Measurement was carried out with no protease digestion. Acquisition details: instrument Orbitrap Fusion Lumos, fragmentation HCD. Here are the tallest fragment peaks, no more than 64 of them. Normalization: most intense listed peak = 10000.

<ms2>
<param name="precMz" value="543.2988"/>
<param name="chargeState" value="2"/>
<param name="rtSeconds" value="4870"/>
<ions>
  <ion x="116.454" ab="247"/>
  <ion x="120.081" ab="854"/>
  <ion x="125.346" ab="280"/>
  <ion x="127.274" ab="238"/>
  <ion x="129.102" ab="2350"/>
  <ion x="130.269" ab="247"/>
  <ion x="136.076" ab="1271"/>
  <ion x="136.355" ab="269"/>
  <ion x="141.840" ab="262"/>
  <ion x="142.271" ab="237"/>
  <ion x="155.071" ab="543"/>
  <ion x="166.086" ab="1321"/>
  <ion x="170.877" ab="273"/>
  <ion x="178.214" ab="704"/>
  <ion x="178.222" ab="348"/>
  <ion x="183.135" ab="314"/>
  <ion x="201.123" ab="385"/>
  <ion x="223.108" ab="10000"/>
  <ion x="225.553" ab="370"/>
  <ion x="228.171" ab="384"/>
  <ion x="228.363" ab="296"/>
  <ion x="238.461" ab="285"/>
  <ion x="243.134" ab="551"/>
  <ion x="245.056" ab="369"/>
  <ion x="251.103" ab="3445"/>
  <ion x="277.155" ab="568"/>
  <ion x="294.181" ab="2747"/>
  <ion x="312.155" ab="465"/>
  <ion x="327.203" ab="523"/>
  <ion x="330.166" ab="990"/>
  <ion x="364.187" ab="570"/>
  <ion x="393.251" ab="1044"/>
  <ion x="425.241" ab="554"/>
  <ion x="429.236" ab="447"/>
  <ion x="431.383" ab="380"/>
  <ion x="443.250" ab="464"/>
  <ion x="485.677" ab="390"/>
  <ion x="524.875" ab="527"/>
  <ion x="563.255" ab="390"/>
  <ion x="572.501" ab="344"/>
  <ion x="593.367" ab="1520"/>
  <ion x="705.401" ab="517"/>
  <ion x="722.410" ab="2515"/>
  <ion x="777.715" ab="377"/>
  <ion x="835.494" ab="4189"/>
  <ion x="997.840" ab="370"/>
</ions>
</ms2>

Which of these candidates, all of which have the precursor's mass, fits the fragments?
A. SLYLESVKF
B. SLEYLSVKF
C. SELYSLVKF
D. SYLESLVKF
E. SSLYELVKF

D, sequence SYLESLVKF. Counting the matched b and y ions gives 6 for A, 6 for B, 5 for C, 8 for D and 3 for E.

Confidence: high, 99%
Peak annotations: 223.108 a(2), 835.494 y(7), 251.103 b(2), 294.181 y(2), 722.410 y(6), 593.367 y(5), 166.086 y(1), 136.076 imm Y, 393.251 y(3), 330.166 LES internal, 120.081 imm F, 364.187 b(3), 277.155 y(2)-NH3, 243.134 LE internal, 312.155 LES-H2O internal, 443.250 LESL internal, 429.236 ESLV internal, 201.123 SL internal, 228.171 VK internal